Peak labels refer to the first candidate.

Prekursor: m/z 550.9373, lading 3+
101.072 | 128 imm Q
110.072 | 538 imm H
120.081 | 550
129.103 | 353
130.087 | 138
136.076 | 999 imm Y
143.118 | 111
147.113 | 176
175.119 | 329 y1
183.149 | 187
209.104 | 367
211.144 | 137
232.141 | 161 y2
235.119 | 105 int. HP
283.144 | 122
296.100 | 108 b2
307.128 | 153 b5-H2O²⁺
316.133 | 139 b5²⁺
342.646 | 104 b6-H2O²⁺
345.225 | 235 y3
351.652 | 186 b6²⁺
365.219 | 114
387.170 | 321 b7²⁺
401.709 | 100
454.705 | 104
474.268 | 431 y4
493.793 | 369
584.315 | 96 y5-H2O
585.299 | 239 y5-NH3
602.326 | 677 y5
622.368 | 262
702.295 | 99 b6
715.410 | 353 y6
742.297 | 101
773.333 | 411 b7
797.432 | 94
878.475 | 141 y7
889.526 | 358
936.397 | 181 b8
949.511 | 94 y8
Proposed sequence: [Carbamyl]-DHPHTAAYLQELGR
Conf.: 99%
Alternative assignments: nothing close
Formula: C71H107N23O23; Calculated mass: 1649.7910 Da; Precursor error: -0.6 ppm; Intensity explained: 63%; Backbone bonds with an ion: 10 of 13; Protein: Putative peptidyl-tRNA hydrolase PTRHD1 (PTRHD1, Q6GMV3); Organism: Homo sapiens; Neutral mass: 1649.790 Da; Residues the ladder does not order: D1-H2, P3-T5

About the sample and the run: Origin (species): Homo sapiens. Conditions of this sample: material: bladder tissue; method: LC-MS/MS, Q Exactive HF. Proteolysis was carried out with trypsin. Fragmentation type: HCD.